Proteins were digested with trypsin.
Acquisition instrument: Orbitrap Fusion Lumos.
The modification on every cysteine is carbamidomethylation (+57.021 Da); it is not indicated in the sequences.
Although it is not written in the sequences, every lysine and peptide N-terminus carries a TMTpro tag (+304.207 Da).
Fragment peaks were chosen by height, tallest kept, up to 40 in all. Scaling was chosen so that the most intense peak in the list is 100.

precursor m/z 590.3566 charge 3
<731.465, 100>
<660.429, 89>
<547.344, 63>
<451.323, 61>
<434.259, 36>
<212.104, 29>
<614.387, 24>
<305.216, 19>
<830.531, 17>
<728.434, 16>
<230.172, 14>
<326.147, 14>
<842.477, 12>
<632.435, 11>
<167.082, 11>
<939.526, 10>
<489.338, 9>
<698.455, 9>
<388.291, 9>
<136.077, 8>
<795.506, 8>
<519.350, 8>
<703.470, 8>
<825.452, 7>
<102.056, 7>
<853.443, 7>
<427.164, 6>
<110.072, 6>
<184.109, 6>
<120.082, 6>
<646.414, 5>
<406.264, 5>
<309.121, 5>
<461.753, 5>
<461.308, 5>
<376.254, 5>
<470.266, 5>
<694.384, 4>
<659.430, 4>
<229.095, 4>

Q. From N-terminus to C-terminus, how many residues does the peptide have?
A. It has 10 residues.

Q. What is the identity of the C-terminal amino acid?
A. Residue: lysine (K).

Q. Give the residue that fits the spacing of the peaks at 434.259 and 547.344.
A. The gap amounts to 113.085; the matching residue is leucine or isoleucine (L/I) at residue mass 113.084.

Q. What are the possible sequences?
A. ELLAVPNNYK
P(correct): 99%
Runners-up: none found

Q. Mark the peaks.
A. immonium E at 102.06; immonium Y at 136.08; internal-PN-CO at 184.11; internal-PN at 212.10; internal-NN at 229.10; cleaved tag at 305.22; internal-PNN at 326.15; a1 at 406.26; b1 at 434.26; y1 at 451.32; y5-NH3^2+ at 461.75; y5^2+ at 470.27; a2 at 519.35; b2 at 547.34; y2 at 614.39; a3 at 632.44; b3 at 660.43; a4 at 703.47; y3 at 728.43; b4 at 731.47; y4-NH3 at 825.45; b5 at 830.53; y4 at 842.48; y5 at 939.53

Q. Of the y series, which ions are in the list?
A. y1, y2, y3, y4 and y5.